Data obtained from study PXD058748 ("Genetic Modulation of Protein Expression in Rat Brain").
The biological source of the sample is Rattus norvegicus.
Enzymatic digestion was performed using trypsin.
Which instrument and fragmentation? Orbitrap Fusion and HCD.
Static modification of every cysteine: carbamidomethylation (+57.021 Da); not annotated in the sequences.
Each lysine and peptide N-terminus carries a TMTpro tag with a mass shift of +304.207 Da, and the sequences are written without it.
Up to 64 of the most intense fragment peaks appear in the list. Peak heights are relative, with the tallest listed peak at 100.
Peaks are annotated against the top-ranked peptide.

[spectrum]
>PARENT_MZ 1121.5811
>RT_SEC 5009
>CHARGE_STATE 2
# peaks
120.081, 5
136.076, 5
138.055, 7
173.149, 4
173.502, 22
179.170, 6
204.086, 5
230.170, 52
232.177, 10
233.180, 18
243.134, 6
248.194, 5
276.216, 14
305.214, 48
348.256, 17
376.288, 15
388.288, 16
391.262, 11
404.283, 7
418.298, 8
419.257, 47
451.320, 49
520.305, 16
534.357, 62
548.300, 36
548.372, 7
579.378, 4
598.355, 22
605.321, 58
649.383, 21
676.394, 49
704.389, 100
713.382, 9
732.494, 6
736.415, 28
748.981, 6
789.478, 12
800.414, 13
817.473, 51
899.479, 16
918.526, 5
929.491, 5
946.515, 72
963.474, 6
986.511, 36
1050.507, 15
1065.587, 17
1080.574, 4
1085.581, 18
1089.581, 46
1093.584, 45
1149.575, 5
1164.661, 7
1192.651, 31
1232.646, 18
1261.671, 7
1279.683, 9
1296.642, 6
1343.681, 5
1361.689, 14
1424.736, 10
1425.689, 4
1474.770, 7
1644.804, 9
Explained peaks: 451.320 = y1 +K, 598.355 = y2 +M(ox), 713.382 = y3 +D, 800.414 = y4 +S, 963.474 = y5 +Y, 1050.507 = y6 +S, 1149.575 = y7 +V, 1296.642 = y8 +F, 1425.689 = y9 +E, 419.257 = b1 +N, 548.300 = b2 +E, 605.321 = b3 +G, 704.389 = b4 +V, 817.473 = b5 +I, 946.515 = b6 +E, 1093.584 = b7 +F, 1192.651 = b8 +V, 1279.683 = b9 +S, 1644.804 = b12 +YSD, 534.357 = y2-CH4SO, 649.383 = y3-CH4SO, 736.415 = y4-CH4SO, 899.479 = y5-CH4SO, 986.511 = y6-CH4SO, 1085.581 = y7-CH4SO, 1232.646 = y8-CH4SO, 1361.689 = y9-CH4SO, 1474.770 = y10-CH4SO, 929.491 = b6-NH3, 1261.671 = b9-H2O, 1424.736 = b10-H2O, 391.262 = a1, 520.305 = a2, 676.394 = a4, 789.478 = a5, 918.526 = a6, 1065.587 = a7, 1164.661 = a8, 1089.581 = precursor-CH4SO^2+, 243.134 = internal IE, 120.081 = imm F, 136.076 = imm Y, 305.214 = intact tag
Top candidate: NEGVIEFVSYSDM(ox)K
Assignment confidence: near certain
Lower-ranked matches: nothing close
Mods: oxidation on M13; Precursor error: -0.3 ppm; Share of listed intensity explained: 82%; Protein match: Serine and arginine rich splicing factor 4 (Srsf4, G3V798); Protein positions: 141-154; Residues whose order the peaks leave open: none